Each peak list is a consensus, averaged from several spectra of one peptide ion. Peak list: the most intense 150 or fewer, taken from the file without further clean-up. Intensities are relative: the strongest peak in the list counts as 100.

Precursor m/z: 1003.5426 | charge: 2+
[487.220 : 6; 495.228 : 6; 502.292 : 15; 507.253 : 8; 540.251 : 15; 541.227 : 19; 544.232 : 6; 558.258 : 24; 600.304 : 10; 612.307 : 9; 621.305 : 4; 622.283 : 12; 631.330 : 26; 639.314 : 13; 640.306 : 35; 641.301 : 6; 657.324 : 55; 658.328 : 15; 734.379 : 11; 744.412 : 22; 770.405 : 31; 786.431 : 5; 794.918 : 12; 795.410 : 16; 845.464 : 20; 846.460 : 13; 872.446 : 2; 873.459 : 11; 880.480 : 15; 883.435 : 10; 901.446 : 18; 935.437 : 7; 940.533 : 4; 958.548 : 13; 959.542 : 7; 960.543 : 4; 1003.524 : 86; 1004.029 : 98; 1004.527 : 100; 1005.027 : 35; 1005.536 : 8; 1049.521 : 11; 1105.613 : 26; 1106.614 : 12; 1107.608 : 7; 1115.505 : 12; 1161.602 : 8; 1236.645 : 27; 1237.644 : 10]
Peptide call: LGSWNVIMFLTLEQVQK - confident, 99%
Modifications: none | Calculated mass: 2005.0707 Da | Matched intensity: 84%
Explained peaks: 1004.527 = p^2+ 2nd isotope, 1004.029 = p^2+ isotope, 1003.524 = p^2+, 657.324 = b6, 640.306 = b6-17, 1005.027 = p^2+ 3rd isotope, 770.405 = b7, 1236.645 = y10, 1105.613 = y9, 631.330 = y5, 558.258 = b5, 744.412 = y6, 845.464 = y7, 541.227 = b5-17, 901.446 = b8, 502.292 = y4, 540.251 = b5-18, 658.328 = b6 isotope, 846.460 = y7 isotope, 958.548 = y8, 639.314 = b6-18, 1106.614 = y9 isotope, 873.459 = a8, 1237.644 = y10 isotope, 883.435 = b8-18, 1161.602 = b10, 959.542 = y8 isotope, 1107.608 = y9 2nd isotope, 641.301 = b6-17 isotope, 487.220 = SWNV internal, 960.543 = y8 2nd isotope, 940.533 = y8-18

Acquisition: This sample is of Zea mays origin. Fragmentation mode: CID.